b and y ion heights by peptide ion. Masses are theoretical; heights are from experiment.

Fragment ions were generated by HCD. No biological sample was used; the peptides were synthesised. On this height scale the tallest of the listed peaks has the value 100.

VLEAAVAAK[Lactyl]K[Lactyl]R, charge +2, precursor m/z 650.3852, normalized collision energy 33
175.119 ... 100 y1
213.160 ... 9 b2
479.788 ... 22 y8^2
484.277 ... 3 b5
575.351 ... 5 y3
600.851 ... 17 y10^2
646.388 ... 12 y4
654.382 ... 4 b7
717.425 ... 25 y5
725.419 ... 7 b8
816.494 ... 14 y6
887.531 ... 12 y7
1087.611 ... 14 y9
1200.695 ... 4 y10

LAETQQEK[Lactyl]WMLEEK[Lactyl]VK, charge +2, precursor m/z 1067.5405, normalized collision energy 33
147.113 ... 38 y1
185.128 ... 42 b2
246.181 ... 19 y2
314.171 ... 14 b3
446.297 ... 51 y3
575.340 ... 38 y4
704.383 ... 65 y5
817.467 ... 81 y6
948.507 ... 95 y7
1134.586 ... 100 y8
1334.702 ... 54 y9
1463.745 ... 41 y10
1591.804 ... 42 y11

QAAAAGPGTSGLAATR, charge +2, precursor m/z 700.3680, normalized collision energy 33
175.119 ... 8 y1
200.103 ... 48 b2
271.140 ... 36 b3
342.177 ... 22 b4
413.214 ... 6 b5
494.265 ... 9 y11^2
529.783 ... 5 y12^2
565.302 ... 4 y13^2
600.820 ... 9 y14^2
987.522 ... 100 y11
1058.559 ... 32 y12
1129.596 ... 45 y13
1200.633 ... 33 y14

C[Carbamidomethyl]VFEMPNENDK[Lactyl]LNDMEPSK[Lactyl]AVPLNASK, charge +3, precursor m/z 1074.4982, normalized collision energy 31
147.113 ... 7 y1
234.145 ... 8 y2
260.106 ... 1 b2
305.182 ... 9 y3
419.225 ... 11 y4
500.295 ... 1 y9^2
536.217 ... 1 b4
543.811 ... 2 y10^2
592.338 ... 35 y11^2
629.362 ... 100 y6
656.859 ... 1 y12^2
728.430 ... 20 y7
799.467 ... 22 y8
999.583 ... 4 y9
1068.440 ... 1 b17^2
1086.615 ... 3 y10
1183.668 ... 45 y11
1229.592 ... 3 y21^2
1236.466 ... 5 b10
1278.118 ... 1 y22^2
1312.711 ... 8 y12
1402.135 ... 1 b23^2
1443.751 ... 1 y13
1481.694 ... 5 y25^2
1538.191 ... 1 b26^2
1549.666 ... 1 b12
1558.778 ... 2 y14
1672.821 ... 1 y15
2038.819 ... 2 b16

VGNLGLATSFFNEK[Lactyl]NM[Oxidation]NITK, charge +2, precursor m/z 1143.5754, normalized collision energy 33
147.113 ... 25 y1
157.097 ... 22 b2
248.160 ... 26 y2
271.140 ... 100 b3
384.224 ... 17 b4
441.246 ... 22 b5
475.287 ... 34 y4
554.330 ... 25 b6
622.323 ... 28 y5
736.366 ... 29 y6
936.482 ... 49 y7
1065.525 ... 19 y8
1065.530 ... 19 y18^2
1179.567 ... 35 y9
1326.636 ... 48 y10
1473.704 ... 36 y11
1560.736 ... 26 y12
1661.784 ... 34 y13
1732.821 ... 31 y14

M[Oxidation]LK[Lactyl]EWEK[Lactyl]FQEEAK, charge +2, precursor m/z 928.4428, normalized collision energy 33
147.113 ... 28 y1
218.150 ... 30 y2
261.127 ... 8 b2
347.193 ... 16 y3
461.243 ... 100 b3
476.235 ... 31 y4
476.243 ... 31 y7^2
590.285 ... 24 b4
604.294 ... 31 y5
751.362 ... 51 y6
951.478 ... 39 y7
1080.521 ... 45 y8
1266.600 ... 57 y9
1395.643 ... 52 y10
1595.759 ... 25 y11

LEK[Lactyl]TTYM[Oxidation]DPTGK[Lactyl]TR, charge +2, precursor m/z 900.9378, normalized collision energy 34
175.119 ... 19 y1
243.134 ... 7 b2
276.167 ... 10 y2
443.250 ... 23 b3
476.283 ... 3 y3
497.237 ... 3 y8^2
533.304 ... 7 y4
634.352 ... 5 y5
645.345 ... 2 b5
731.405 ... 100 y6
846.432 ... 15 y7
993.467 ... 16 y8
1156.530 ... 15 y9
1257.578 ... 17 y10
1358.626 ... 15 y11

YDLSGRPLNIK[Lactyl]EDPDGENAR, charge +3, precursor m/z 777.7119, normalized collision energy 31
175.119 ... 39 y1
245.124 ... 9 y4^2
246.156 ... 7 y2
279.098 ... 32 b2
360.199 ... 10 y3
379.675 ... 26 y7^2
395.198 ... 2 b7^2
437.188 ... 18 y8^2
536.235 ... 5 b5
546.263 ... 33 y5
565.304 ... 6 b10^2
601.768 ... 3 y10^2
661.290 ... 25 y6
692.336 ... 19 b6
715.331 ... 2 y12^2
758.343 ... 100 y7
873.370 ... 26 y8
893.436 ... 1 b15^2
902.473 ... 12 b8
926.961 ... 6 y16^2
970.477 ... 33 y17^2
986.468 ... 7 b17^2
1002.412 ... 23 y9
1016.516 ... 11 b9
1027.019 ... 12 y18^2
1084.533 ... 8 y19^2
1129.600 ... 19 b10
1202.528 ... 2 y10
1329.716 ... 8 b11
1573.786 ... 2 b13

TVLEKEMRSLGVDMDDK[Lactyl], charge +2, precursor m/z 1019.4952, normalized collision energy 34
201.123 ... 7 b2
314.207 ... 4 b3
729.885 ... 16 b13^2
987.529 ... 33 b8
1074.561 ... 40 b9
1187.645 ... 20 b10
1458.762 ... 100 b13
1589.803 ... 6 b14

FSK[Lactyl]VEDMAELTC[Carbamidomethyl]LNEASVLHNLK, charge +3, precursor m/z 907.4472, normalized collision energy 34
147.113 ... 100 y1
235.108 ... 18 b2
260.197 ... 18 y2
374.240 ... 21 y3
435.224 ... 60 b3
511.299 ... 62 y4
624.383 ... 29 y5
810.483 ... 30 y7
881.520 ... 36 y8
1010.563 ... 24 y9
1109.482 ... 22 b9
1124.606 ... 57 y10

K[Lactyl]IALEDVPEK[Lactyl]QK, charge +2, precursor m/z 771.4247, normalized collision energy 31
147.113 ... 6 y1
275.171 ... 3 y2
314.207 ... 52 b2
385.245 ... 58 b3
400.729 ... 1 y6^2
475.287 ... 16 y3
498.329 ... 9 b4
604.330 ... 3 y4
627.371 ... 3 b5
701.383 ... 100 y5
742.398 ... 7 b6
800.451 ... 22 y6
841.467 ... 3 b7
915.478 ... 17 y7
938.519 ... 1 b8
1044.521 ... 37 y8
1067.562 ... 1 b9
1157.605 ... 25 y9
1228.642 ... 67 y10
1341.726 ... 5 y11